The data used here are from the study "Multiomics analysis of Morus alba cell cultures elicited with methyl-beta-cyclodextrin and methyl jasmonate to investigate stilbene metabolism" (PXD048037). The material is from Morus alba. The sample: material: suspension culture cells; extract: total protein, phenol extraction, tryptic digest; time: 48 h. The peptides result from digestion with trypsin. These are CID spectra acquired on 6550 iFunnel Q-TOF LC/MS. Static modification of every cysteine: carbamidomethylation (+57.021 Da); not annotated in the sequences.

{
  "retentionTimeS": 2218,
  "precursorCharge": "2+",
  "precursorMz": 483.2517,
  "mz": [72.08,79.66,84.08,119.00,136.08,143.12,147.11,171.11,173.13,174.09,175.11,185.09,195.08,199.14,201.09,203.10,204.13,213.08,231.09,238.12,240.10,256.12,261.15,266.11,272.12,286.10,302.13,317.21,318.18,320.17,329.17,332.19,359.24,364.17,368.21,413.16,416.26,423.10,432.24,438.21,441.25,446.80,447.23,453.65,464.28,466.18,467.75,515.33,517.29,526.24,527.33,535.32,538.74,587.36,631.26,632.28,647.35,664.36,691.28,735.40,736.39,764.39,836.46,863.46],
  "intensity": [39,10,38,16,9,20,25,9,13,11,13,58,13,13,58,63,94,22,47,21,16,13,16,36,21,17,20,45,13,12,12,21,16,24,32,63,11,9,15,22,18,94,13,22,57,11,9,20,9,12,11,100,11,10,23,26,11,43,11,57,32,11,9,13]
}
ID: ETAEAFLGK, probability 99%
Chemical formula: C43H68N10O15 | Monoisotopic mass: 964.4866 Da | Cleavages seen: 8 of 8 | Protein: Luminal-binding protein 5 (L484_007819, W9RWI9) | Precursor neutral mass: 964.489 Da
Explained peaks: y5 at 535.32; y2 at 204.13; b4-H2O at 413.16; a2 at 203.10; int AE at 201.09; y4 at 464.28; y7 at 735.40; b2 at 231.09; y3 at 317.21; y6 at 664.36; y7^2 at 368.21; y1 at 147.11; b6-H2O at 631.26; b2-H2O at 213.08; int AFL at 332.19; int AEA at 272.12; b3 at 302.13; y6-NH3 at 647.35; y8 at 836.46